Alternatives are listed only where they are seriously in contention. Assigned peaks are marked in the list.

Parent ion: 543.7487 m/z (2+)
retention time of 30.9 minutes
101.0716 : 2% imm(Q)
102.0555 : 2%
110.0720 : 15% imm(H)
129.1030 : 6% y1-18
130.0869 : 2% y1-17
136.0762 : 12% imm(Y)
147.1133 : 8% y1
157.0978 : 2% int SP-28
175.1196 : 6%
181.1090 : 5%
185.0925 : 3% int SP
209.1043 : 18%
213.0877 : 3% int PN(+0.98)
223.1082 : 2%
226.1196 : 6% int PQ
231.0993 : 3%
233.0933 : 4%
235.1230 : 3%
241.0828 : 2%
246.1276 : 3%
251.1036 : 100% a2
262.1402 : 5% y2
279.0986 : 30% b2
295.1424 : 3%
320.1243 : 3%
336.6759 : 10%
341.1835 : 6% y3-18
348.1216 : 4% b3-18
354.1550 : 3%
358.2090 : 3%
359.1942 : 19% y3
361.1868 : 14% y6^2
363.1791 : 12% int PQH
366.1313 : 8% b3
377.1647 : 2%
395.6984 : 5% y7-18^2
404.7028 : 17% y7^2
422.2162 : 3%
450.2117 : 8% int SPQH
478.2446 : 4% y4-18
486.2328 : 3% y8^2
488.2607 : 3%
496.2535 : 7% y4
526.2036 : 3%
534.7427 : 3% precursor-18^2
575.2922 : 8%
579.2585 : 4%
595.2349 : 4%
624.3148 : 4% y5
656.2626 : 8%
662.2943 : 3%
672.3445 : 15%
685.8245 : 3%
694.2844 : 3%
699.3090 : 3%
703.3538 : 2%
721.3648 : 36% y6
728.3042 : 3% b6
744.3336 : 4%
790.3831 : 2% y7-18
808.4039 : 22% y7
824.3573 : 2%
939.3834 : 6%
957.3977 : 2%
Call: DYSPQHPN(+0.98)K, probability 99%
Formula: C47H67N13O17
Calculated monoisotopic mass: 1085.4778 Da
Precursor error: +4.7 ppm
Intensity explained: 71%
Backbone bonds with an ion: 8 of 8
Protein: Olfactomedin-4 (OLFM4, Q6UX06)
Location: 277-285
Stretches of unproven order: none
Likely interfering peptide: EEGSRDPADPSQQGR [z=3] - y1 175.1196, y4 488.2607, y5 575.2922, y6 672.3445, b9 957.3977

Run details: Sample species: Homo sapiens. Experimental condition: material: colorectal tissue, microdissected cells (FFPE); clinical group: cancer. Cleaved with trypsin. Fragment ions were generated by HCD.